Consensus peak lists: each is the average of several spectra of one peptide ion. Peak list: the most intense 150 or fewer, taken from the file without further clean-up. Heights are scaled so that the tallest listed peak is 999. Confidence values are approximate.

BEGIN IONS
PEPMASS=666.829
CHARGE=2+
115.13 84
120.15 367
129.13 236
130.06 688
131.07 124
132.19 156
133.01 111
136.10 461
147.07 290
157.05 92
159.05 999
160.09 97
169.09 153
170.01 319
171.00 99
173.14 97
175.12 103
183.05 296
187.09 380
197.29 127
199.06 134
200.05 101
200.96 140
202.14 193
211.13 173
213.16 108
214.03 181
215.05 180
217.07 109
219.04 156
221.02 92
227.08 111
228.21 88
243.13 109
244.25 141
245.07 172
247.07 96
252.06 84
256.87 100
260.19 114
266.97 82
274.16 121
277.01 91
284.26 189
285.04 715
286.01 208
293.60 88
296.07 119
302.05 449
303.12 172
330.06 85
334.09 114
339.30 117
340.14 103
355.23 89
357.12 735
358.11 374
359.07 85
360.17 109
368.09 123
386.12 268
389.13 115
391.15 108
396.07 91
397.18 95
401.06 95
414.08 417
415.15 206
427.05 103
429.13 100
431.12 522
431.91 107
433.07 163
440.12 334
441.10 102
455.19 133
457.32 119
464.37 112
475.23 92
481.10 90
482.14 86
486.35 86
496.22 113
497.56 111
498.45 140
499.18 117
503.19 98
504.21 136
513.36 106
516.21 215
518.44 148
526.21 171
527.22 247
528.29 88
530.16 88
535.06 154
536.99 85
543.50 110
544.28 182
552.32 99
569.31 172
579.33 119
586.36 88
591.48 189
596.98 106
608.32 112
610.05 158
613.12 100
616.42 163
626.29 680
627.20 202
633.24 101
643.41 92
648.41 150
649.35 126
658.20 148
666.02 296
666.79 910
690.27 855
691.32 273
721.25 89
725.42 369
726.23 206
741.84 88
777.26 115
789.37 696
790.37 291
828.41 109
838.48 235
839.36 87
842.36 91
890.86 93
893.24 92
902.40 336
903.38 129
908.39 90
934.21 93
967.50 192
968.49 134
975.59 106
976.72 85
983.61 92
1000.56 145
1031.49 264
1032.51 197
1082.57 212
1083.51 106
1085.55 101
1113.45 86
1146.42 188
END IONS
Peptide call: WDELVGEM[+15.9949]PLK
Reliability: 99%
Molecular formula: C60H93N13O19S; Calculated monoisotopic mass: 1331.6431 Da; Intensity explained: 25%; Cleavages seen: 10 of 10
Fragment annotation: 147.07: y1; 260.19: y2; 357.12: y3; 504.21: y4; 633.24: y5; 690.27: y6; 789.37: y7; 902.40: y8; 1031.49: y9; 1146.42: y10; 302.05: b2; 431.12: b3; 544.28: b4; 130.06: y1-NH3; 243.13: y2-NH3; 526.21: b4-H2O; 274.16: a2; 516.21: a4 or y9++; 691.32: y6 13C; 790.37: y7 13C; 903.38: y8 13C; 1032.51: y9 13C

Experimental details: The sample was obtained from Zea mays. The spectra were recorded with HCD fragmentation. Fragment m/z values are accurate only to about 0.5.